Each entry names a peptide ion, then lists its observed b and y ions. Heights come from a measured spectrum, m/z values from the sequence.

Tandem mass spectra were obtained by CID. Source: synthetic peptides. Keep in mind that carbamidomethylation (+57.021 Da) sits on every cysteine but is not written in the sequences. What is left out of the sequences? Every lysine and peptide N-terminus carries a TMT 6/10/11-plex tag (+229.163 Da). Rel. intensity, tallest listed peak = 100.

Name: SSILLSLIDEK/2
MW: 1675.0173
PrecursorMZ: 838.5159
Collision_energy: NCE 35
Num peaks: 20
317.202 8 b1
376.276 28 y1
404.234 21 b2
505.318 100 y2
517.318 41 b3
620.345 35 y3
630.402 68 b4
733.429 35 y4
743.486 61 b5
830.518 15 b6
846.513 16 y5
933.545 66 y6
943.603 17 b7
1046.630 43 y7
1056.687 22 b8
1159.714 34 y8
1171.714 69 b9
1272.798 8 y9
1300.756 13 b10
1359.830 9 y10

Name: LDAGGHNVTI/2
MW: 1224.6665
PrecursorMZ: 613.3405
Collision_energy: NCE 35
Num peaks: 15
233.150 1 y2
332.218 2 y3
390.714 11 b6++
447.735 100 b7++
458.281 11 b2
497.269 91 b8++
529.318 2 b3
547.793 52 b9++
583.320 2 y5
586.340 3 b4
643.361 4 b5
768.400 4 y8
780.420 9 b6
894.463 8 b7
993.531 1 b8

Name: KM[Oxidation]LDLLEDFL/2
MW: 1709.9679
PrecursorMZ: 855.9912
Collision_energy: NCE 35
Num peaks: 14
523.240 1 y4
538.333 4 b5++
587.428 2 b1
594.875 7 b6++
636.324 1 y5
659.396 16 b7++
716.910 100 b8++
734.464 1 b2
749.408 3 y6
790.444 43 b9++
962.575 6 b4
1075.659 2 b5
1124.554 1 y9
1188.743 2 b6

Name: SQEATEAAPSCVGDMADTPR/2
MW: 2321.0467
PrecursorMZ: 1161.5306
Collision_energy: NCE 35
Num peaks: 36
373.219 17 y3
445.261 6 b2
488.246 2 y4
559.283 2 y5
574.303 20 b3
645.341 13 b4
690.324 40 y6
746.388 14 b5
788.840 5 y15++
805.351 3 y7
862.372 10 y8
874.883 3 y17++
875.431 41 b6
939.404 1 y18++
946.468 56 b7
961.441 4 y9
1003.433 2 y19++
1017.505 100 b8
1114.558 4 b9
1121.471 27 y10
1201.590 4 b10
1208.503 4 y11
1305.556 85 y12
1361.620 3 b11
1376.593 28 y13
1447.630 25 y14
1460.689 6 b12
1517.710 3 b13
1576.673 9 y15
1632.737 25 b14
1677.721 8 y16
1748.758 9 y17
1763.778 2 b15
1834.815 3 b16
1877.800 2 y18
1949.842 25 b17

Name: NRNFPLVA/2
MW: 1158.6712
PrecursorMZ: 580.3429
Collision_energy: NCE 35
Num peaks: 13
189.123 2 y2
344.213 2 b1
381.216 7 b4++
399.260 4 y4
429.743 17 b5++
486.285 83 b6++
500.314 2 b2
535.819 100 b7++
546.329 3 y5
614.357 3 b3
761.426 8 b4
816.473 3 y7
971.562 10 b6

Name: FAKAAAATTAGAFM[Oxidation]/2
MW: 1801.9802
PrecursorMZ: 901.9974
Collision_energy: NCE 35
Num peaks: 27
313.122 5 y2
377.239 1 b1
384.159 1 y3
441.180 2 y4
448.276 2 b2
512.217 2 y5
545.345 7 b7++
595.869 9 b8++
613.265 4 y6
646.392 13 b9++
678.363 2 y12++
681.911 19 b10++
710.422 48 b11++
714.313 3 y7
745.940 100 b12++
785.350 2 y8
805.534 18 b3
856.387 3 y9
876.571 4 b4
947.608 5 b5
1018.645 6 b6
1089.682 7 b7
1190.730 4 b8
1291.777 2 b9
1362.815 3 b10
1419.836 1 b11
1490.873 1 b12

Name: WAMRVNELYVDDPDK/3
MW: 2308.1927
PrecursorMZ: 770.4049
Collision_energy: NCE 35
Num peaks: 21
376.276 19 y1
416.250 1 b1
491.303 2 y2
494.273 1 b6++
558.795 5 b7++
588.355 47 y3
615.337 7 b8++
696.868 17 b9++
703.382 10 y4
746.403 11 b10++
803.916 27 b11++
818.409 4 y5
861.430 100 b12++
917.478 3 y6
947.483 2 y14++
967.469 16 b14++
1080.541 2 y7
1193.625 1 y8
1229.666 2 b8
1392.730 1 b9
1721.852 1 b12

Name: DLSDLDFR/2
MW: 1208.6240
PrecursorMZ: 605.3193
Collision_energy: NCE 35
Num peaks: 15
175.119 2 y1
322.187 80 y2
345.197 9 b1
376.682 2 y6++
437.214 1 y3
458.281 4 b2
545.313 3 b3
550.298 44 y4
660.340 60 b4
665.325 1 y5
752.357 3 y6
773.424 6 b5
865.441 9 y7
888.451 100 b6
1035.520 7 b7

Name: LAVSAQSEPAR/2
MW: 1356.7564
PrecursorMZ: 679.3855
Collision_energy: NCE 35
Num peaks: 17
343.209 68 y3
344.175 12 y6++
414.291 34 b2
472.251 3 y4
513.360 27 b3
559.283 6 y5
600.392 12 b4
671.429 10 b5
687.342 3 y6
758.379 9 y7
799.488 14 b6
845.411 36 y8
886.520 9 b7
944.480 24 y9
1015.517 100 y10
1112.615 1 b9
1183.652 7 b10

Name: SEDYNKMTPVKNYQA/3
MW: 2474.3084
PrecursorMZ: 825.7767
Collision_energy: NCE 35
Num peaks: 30
317.202 4 b1
446.245 9 b2
476.277 2 y6++
495.220 1 y4
524.803 4 y7++
561.272 62 b3
575.327 9 y8++
598.322 23 b6++
640.847 3 y9++
663.842 52 b7++
714.366 55 b8++
724.335 10 b4
812.426 12 b10++
819.476 2 y10++
838.378 8 b5
852.478 17 y5
876.498 11 y11++
951.546 3 y6
958.029 100 y12++
991.055 3 b11++
1015.543 12 y13++
1048.599 61 y7
1080.064 5 y14++
1129.608 5 b13++
1149.646 21 y8
1195.636 2 b6
1280.687 8 y9
1326.676 5 b7
1427.724 3 b8
1623.845 2 b10

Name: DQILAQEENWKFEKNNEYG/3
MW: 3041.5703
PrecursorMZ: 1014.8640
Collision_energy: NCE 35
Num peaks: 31
345.197 25 b1
473.256 32 b2
541.769 3 y7++
586.340 40 b3
699.424 46 b4
770.461 35 b5
793.933 14 y9++
886.972 49 y10++
898.520 32 b6
907.496 67 b11++
943.994 46 y11++
953.489 43 y6
981.030 57 b12++
1027.562 18 b7
1045.552 46 b13++
1073.036 19 y13++
1082.532 19 y7
1137.066 17 y14++
1156.605 26 b8
1172.584 53 y15++
1224.181 12 b14++
1229.600 100 y8
1270.648 21 b9
1281.202 3 b15++
1285.668 19 y17++
1349.698 18 y18++
1402.745 1 b17++
1456.727 10 b10
1586.858 10 y9
1813.985 3 b11
1886.980 3 y11

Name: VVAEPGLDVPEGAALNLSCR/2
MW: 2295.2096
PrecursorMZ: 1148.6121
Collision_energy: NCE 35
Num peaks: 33
329.239 6 b1
422.182 1 y3
428.307 23 b2
499.344 26 b3
535.266 2 y4
628.387 85 b4
649.309 4 y5
725.440 3 b5
762.393 4 y6
782.461 7 b6
833.430 6 y7
834.922 4 y16++
895.545 9 b7
904.467 3 y8
961.488 28 y9
1010.572 79 b8
1090.531 3 y10
1109.640 32 b9
1187.584 61 y11
1286.652 99 y12
1335.736 8 b11
1401.679 14 y13
1463.794 3 b13
1514.763 4 y14
1534.831 3 b14
1571.785 6 y15
1647.916 3 b15
1668.837 100 y16
1761.958 1 b16
1797.880 7 y17
1868.917 14 y18
1875.042 2 b17
1967.985 12 y19